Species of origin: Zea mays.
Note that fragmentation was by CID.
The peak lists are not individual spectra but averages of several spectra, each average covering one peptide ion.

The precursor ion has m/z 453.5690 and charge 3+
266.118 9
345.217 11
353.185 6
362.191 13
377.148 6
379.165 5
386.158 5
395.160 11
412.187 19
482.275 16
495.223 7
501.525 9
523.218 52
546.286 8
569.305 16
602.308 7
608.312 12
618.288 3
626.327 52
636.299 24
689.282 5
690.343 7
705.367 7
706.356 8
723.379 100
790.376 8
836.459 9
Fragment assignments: 266.118 is b(2), 345.217 is y(3), 353.185 is y(7)-H2O^2, 362.191 is y(7)^2, 377.148 is b(3)-H2O, 379.165 is internal-PGSH, 386.158 is internal-QEQ, 395.160 is b(3), 482.275 is y(4), 495.223 is a(4), 523.218 is b(4), 569.305 is y(5), 602.308 is y(11)-H2O^2, 608.312 is y(6)-H2O, 618.288 is b(5)-H2O, 626.327 is y(6), 636.299 is b(5), 705.367 is y(7)-H2O, 706.356 is y(7)-NH3, 723.379 is y(7), 790.376 is b(7), 836.459 is y(8)
Matches:
  HQEQLPGSHIGR 0.99
Modified residues: none
Molecular formula: C57H91N21O18
Explained intensity: 89%
Residues the ladder does not order: H1-Q2, I10-R12